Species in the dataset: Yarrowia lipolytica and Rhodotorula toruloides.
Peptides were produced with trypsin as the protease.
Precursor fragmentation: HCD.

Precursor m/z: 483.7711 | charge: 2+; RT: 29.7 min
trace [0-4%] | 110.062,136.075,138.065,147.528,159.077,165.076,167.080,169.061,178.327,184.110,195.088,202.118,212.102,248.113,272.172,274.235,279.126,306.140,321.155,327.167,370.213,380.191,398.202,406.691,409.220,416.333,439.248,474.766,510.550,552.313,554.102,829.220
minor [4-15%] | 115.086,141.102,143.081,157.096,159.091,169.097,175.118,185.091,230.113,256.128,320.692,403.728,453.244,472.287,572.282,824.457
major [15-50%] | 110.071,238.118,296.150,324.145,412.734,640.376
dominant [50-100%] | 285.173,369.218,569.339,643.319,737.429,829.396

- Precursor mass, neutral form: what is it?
  Taking the proton mass 1.00728 off the m/z and then multiplying by 2 gives 965.528 Da.

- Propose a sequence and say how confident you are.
  AASPAPPLSR (0.99)

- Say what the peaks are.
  [(175.118, "y1"), (472.287, "y4"), (569.339, "y5"), (285.173, "y5^2"), (640.376, "y6"), (320.692, "y6^2"), (737.429, "y7"), (369.218, "y7^2"), (824.457, "y8"), (412.734, "y8^2"), (143.081, "b2"), (230.113, "b3"), (327.167, "b4"), (398.202, "b5"), (552.313, "y5-NH3"), (403.728, "y8-H2O^2"), (439.248, "y9-H2O^2"), (212.102, "b3-H2O"), (380.191, "b5-H2O"), (115.086, "a2"), (202.118, "a3"), (474.766, "parent-H2O^2"), (141.102, "internal-PA-CO"), (157.096, "internal-SP-CO"), (159.077, "internal-AS"), (167.080, "internal-SP-H2O"), (169.097, "internal-PA"), (185.091, "internal-SP"), (238.118, "internal-ASP-H2O"), (256.128, "internal-ASP")]
Probably co-isolated: HWAYAYR (2+), giving b2 324.145, y3 409.220, y4 572.282, y5 643.319, y6 829.396